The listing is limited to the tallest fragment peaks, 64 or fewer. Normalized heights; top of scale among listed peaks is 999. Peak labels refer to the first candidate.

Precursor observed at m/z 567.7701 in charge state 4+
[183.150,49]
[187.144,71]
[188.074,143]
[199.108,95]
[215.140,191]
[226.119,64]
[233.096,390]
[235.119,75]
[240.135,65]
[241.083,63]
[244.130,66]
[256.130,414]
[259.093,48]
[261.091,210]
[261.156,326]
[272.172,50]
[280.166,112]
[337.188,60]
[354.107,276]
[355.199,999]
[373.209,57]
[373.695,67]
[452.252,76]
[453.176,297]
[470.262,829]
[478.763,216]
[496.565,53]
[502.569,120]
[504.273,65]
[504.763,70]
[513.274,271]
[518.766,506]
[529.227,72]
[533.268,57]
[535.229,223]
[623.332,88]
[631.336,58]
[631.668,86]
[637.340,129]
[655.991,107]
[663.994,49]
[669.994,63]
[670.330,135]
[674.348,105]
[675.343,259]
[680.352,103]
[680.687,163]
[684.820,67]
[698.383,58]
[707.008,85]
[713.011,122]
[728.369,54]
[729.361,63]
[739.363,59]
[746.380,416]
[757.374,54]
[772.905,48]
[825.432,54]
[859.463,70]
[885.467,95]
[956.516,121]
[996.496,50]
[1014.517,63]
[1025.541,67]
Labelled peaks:
* 261.156 = y2
* 504.273 = y4
* 675.343 = y6
* 746.380 = y7
* 373.695 = y7(2+)
* 859.463 = y8
* 956.516 = y9
* 478.763 = y9(2+)
* 713.011 = y18(3+)
* 261.091 = b2
* 244.130 = y2-NH3
* 728.369 = y7-H2O
* 729.361 = y7-NH3
* 1025.541 = y10-H3PO4
* 513.274 = y10-H3PO4(2+)
* 698.383 = y13-H3PO4(2+)
* 233.096 = a2
Putative peptide: MEEEQKLEKS(+79.97)PLAGNKDNK [99%]
Share of listed intensity explained: 29% | Residues the ladder does not order: E3-S10, G14-N15, K16-D17, N18-K19

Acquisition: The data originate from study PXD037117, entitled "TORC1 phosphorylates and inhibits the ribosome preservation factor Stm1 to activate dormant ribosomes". Organisms in this study: Saccharomyces cerevisiae and Homo sapiens. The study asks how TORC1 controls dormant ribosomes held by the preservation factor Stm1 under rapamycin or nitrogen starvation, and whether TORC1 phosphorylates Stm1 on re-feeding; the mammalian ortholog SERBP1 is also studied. Sample conditions: extract: phosphopeptides (Fe(III)-IMAC enrichment). Recorded on Orbitrap Fusion Lumos.